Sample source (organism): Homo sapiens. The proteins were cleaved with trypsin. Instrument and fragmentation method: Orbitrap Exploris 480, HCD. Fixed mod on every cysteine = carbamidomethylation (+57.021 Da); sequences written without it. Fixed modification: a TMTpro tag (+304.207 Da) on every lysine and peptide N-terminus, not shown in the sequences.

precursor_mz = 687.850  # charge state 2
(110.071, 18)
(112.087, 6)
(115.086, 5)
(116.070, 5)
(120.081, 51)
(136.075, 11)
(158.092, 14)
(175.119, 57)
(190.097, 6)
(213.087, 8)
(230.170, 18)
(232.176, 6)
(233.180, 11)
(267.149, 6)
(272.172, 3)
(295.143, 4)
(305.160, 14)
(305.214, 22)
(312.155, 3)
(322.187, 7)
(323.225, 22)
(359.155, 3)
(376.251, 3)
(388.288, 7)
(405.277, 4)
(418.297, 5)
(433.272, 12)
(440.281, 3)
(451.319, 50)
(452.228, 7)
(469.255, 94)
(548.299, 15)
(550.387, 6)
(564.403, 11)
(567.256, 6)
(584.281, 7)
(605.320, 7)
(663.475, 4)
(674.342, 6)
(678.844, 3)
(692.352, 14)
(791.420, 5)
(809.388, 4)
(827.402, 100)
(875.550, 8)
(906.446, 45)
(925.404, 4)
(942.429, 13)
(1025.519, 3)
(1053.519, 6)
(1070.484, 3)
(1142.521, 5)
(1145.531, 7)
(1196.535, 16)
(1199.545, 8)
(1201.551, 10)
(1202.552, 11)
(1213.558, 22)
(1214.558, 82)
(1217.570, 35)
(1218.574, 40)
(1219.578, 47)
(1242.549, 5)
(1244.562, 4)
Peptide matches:
- QDGSVDFFR: confident
Modifications: only the fixed ones | Calculated mass: 1373.6900 Da | Explained intensity: 52% | Backbone bonds with an ion: 8 of 8 | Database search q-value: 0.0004 | Species: Homo sapiens
Fragment annotation: {"175.119": "y(1) +R", "322.187": "y(2) +F", "469.255": "y(3) +F", "584.281": "y(4) +D", "827.402": "y(7) +GSV", "942.429": "y(8) +D", "433.272": "b(1) +Q", "548.299": "b(2) +D", "605.320": "b(3) +G", "692.352": "b(4) +S", "791.420": "b(5) +V", "906.446": "b(6) +D", "1053.519": "b(7) +F", "158.092": "y(1)-NH3", "305.160": "y(2)-NH3", "452.228": "y(3)-NH3", "567.256": "y(4)-NH3", "809.388": "y(7)-H2O", "925.404": "y(8)-NH3", "674.342": "b(4)-H2O", "405.277": "a(1)", "1025.519": "a(7)", "678.844": "precursor-H2O(2+)", "267.149": "FF-CO internal", "295.143": "FF internal", "359.155": "DGSV internal", "112.087": "immonium R-NH3", "120.081": "immonium F", "305.214": "tag ion"}